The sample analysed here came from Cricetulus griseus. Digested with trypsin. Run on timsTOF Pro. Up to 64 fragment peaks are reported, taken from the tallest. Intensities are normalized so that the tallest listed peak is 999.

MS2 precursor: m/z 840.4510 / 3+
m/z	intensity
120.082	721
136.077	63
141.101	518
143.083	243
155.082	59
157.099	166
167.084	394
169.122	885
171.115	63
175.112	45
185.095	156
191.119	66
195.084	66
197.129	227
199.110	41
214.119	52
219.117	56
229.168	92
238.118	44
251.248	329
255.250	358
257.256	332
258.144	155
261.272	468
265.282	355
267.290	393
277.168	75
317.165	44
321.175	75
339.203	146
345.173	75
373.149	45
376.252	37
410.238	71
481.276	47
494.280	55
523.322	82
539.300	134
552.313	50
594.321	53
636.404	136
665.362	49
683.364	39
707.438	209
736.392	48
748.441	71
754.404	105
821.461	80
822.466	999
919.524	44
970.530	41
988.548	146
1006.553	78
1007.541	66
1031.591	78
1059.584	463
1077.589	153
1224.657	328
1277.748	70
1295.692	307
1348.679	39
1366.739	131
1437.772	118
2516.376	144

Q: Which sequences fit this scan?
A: {"[TMTpro]-AFLADPSAFAAAAPVAAATTAAPAA": "99%"}

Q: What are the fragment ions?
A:
m/z 258.144: y3 +PAA
m/z 376.252: b1 +[TMTpro]-A
m/z 523.322: b2 +F
m/z 636.404: b3 +L
m/z 707.438: b4 +A
m/z 822.466: b5 +D
m/z 919.524: b6 +P
m/z 1006.553: b7 +S
m/z 1077.589: b8 +A
m/z 1224.657: b9 +F
m/z 1295.692: b10 +A
m/z 1366.739: b11 +A
m/z 1437.772: b12 +A
m/z 143.083: y2-H2O
m/z 988.548: b7-H2O
m/z 1059.584: b8-H2O
m/z 214.119: int(AAA)
m/z 339.203: int(AAPV)
m/z 410.238: int(PVAAA)
m/z 120.082: imm F

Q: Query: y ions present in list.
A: y3.

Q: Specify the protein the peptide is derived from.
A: Translational activator GCN1-like protein (H671_4g13390, A0A061I4X0), residues 102 to 126; it is shared, with other genes numbering 2.

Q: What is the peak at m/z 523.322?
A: The identity of the m/z 523.322 peak is b2: the first 2 residues (AF), charge 1+.